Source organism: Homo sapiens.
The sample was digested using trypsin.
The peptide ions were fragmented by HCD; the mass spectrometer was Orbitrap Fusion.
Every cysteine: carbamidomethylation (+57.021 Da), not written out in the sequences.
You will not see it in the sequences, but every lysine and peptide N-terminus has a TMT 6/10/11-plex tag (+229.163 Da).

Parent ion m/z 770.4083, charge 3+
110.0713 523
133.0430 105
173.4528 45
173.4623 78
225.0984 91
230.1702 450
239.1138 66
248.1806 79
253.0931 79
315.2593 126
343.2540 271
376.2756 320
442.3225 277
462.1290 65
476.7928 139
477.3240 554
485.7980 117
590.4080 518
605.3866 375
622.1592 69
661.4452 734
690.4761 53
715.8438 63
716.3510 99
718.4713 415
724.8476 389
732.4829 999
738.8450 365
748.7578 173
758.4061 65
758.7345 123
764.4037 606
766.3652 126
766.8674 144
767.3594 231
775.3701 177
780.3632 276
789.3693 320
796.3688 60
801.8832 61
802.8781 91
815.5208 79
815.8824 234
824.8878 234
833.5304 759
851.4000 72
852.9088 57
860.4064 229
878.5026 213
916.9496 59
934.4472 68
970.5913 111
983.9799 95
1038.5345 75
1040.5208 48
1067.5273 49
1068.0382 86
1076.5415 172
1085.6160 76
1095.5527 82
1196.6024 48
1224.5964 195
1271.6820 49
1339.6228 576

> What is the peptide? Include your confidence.
IVYICCGEDHTAALTK
P(correct): 0.99
Other contenders: none

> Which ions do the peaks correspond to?
y1 376.2756
y2 477.3240
y3 590.4080
y4 661.4452
y5 732.4829
y6 833.5304
y7 970.5913
y7^2 485.7980
y8 1085.6160
y10 1271.6820
y12^2 796.3688
y13^2 852.9088
y14^2 934.4472
y15^2 983.9799
b1 343.2540
b2 442.3225
b3 605.3866
b4 718.4713
b5 878.5026
b6 1038.5345
b7 1095.5527
b8 1224.5964
b9 1339.6228
b10^2 738.8450
b11^2 789.3693
b12^2 824.8878
b13^2 860.4064
b14^2 916.9496
y6-18 815.5208
y7-18^2 476.7928
b11-18^2 780.3632
b12-18^2 815.8824
b13-18^2 851.4000
a1 315.2593
a4 690.4761
a8 1196.6024
parent-18^3 764.4037
int DH-28 225.0984
int HT 239.1138
int DH 253.0931
int CGED 462.1290
imm(H) 110.0713
imm(C(cam)) 133.0430
cleaved tag 230.1702

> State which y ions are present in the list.
y1, y2, y3, y4, y5, y6, y7, y8, y10, y12, y13, y14 and y15.